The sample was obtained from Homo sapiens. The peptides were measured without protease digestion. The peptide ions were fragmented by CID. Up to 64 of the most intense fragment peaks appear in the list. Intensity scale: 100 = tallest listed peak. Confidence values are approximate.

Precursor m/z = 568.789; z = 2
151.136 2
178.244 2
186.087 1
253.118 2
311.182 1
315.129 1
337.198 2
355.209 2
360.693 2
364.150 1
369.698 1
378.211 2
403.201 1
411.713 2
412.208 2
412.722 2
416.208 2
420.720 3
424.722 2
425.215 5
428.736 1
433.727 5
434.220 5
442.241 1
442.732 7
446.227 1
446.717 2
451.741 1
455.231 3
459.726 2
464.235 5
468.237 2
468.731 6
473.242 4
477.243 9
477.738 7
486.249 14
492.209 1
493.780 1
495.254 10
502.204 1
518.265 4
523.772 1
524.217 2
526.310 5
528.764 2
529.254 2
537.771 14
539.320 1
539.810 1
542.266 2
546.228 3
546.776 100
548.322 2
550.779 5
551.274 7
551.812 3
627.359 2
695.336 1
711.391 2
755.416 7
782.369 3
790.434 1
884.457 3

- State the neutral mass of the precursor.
  It comes to 1135.563 Da, via (m/z − 1.00728) × 2.

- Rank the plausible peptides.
  TPRSKGQESF (confidence 99%)

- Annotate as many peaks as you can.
  b9^2+ = 486.249 | b9-H2O^2+ = 477.243 | b7 = 755.416 | b8^2+ = 442.732 | b9-NH3^2+ = 477.738 | int PRSKG = 526.310 | b8-H2O^2+ = 433.727 | b8-NH3^2+ = 434.220 | b4-NH3 = 425.215 | y9^2+ = 518.265 | y7 = 782.369 | b8 = 884.457 | b3 = 355.209 | b7^2+ = 378.211 | y2 = 253.118 | b3-H2O = 337.198 | b6 = 627.359 | y4-H2O = 492.209 | b4 = 442.241 | y3-H2O = 364.150 | int GQE = 315.129 | y6 = 695.336 | b7-NH3^2+ = 369.698

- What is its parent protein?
  Nucleophosmin (NPM1, P06748), residues 219 to 228.

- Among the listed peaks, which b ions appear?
  b3, b4, b6, b7, b8 and b9.